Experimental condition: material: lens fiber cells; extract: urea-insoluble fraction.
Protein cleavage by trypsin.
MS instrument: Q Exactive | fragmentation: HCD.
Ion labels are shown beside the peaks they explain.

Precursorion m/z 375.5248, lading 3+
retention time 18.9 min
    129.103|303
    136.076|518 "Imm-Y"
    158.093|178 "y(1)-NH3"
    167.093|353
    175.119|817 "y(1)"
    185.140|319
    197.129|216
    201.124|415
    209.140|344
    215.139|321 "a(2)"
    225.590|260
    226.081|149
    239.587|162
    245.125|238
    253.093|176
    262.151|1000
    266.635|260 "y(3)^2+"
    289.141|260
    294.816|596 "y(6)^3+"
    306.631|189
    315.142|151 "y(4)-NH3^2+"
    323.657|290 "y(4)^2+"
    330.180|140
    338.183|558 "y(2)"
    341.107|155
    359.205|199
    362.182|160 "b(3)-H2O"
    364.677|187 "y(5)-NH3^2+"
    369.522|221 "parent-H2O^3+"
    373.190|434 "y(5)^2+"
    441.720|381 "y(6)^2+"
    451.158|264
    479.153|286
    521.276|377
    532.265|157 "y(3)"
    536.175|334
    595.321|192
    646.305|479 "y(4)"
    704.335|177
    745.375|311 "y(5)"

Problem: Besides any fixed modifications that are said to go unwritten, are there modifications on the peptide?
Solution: Yes. To report: carbamidomethylation on H6.

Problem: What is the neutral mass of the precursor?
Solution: 1123.553 Da, found by subtracting 1.00728 from the m/z and multiplying the difference by 3.

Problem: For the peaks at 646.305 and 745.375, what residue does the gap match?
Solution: That is a gap of 99.070, so it matches valine (V) (residue mass 99.068).

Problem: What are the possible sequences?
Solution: ELHVNH[Carbamidomethyl]YR, strong, 90%